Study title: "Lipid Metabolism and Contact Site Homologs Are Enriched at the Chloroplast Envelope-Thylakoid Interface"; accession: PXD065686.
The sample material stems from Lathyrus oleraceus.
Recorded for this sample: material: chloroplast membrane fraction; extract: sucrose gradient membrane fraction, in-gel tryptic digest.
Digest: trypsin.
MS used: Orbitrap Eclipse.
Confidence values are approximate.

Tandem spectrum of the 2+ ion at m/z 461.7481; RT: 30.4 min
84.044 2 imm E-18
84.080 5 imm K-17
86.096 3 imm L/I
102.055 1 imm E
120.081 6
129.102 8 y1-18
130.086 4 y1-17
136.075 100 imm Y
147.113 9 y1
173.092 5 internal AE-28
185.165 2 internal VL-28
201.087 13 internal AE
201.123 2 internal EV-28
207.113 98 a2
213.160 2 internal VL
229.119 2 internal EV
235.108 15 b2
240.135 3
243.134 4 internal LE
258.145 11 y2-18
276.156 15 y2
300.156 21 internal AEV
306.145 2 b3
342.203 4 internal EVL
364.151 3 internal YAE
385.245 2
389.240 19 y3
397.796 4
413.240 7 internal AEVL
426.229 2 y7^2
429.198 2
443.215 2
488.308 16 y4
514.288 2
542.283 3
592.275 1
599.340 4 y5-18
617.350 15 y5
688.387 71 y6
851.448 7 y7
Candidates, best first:
1) AYAEVLEK | 0.99
Bonds covered: 7 of 7
From protein: NAD(P)-binding domain-containing protein (KIW84_075688, A0A9D4ZZT6)
Position in protein: 359-366
Taxon: Pisum sativum
Precursor neutral mass: 921.482 Da
Order not shown by the fragments: none